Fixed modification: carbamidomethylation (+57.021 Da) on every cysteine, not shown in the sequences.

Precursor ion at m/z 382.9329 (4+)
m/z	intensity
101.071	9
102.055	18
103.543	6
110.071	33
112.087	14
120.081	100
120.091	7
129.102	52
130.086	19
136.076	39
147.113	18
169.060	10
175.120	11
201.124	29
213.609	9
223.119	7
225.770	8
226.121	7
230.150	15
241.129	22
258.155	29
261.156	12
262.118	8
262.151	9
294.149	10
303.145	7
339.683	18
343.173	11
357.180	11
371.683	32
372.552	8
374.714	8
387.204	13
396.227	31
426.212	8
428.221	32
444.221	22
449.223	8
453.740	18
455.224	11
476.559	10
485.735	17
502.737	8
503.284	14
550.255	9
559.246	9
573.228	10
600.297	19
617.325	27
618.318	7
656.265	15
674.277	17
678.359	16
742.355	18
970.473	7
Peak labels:
mz,ion
147.113,y1 +K
294.149,y2 +M[Oxidation]
742.355,y5 +YRE
371.683,y5++
428.221,y6++ +L
970.473,y7 +D
485.735,y7++
476.559,y11+++
258.155,b2 +TR
387.204,b3 +E
444.221,b4 +G
559.246,b5 +N[Deamidated]
674.277,b6 +D
129.102,y1-H2O
130.086,y1-NH3
230.150,y2-CH4SO
678.359,y5-CH4SO
339.683,y5-CH4SO++
396.227,y6-CH4SO++
453.740,y7-CH4SO++
241.129,b2-NH3
426.212,b4-H2O
213.609,b4-H2O++
656.265,b6-H2O
343.173,internal-REG
102.055,immonium E
112.087,immonium R-NH3
136.076,immonium Y
Putative IDs: {"TREGN[Deamidated]DLYREM[Oxidation]K": 0.98}
Mods: deamidation on N5 and oxidation on M11; Elemental formula: C62H101N19O24S; Intensity explained: 57%; Cleavages seen: 9 of 11; Measured neutral mass: 1527.702 Da; Stretches of unproven order: Y8-E10

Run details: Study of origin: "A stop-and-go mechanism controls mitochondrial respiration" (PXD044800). This sample is of Saccharomyces cerevisiae origin. Recorded for this sample: material: mitochondria. The sample was digested using trypsin. MS/MS acquired on Orbitrap Exploris 480.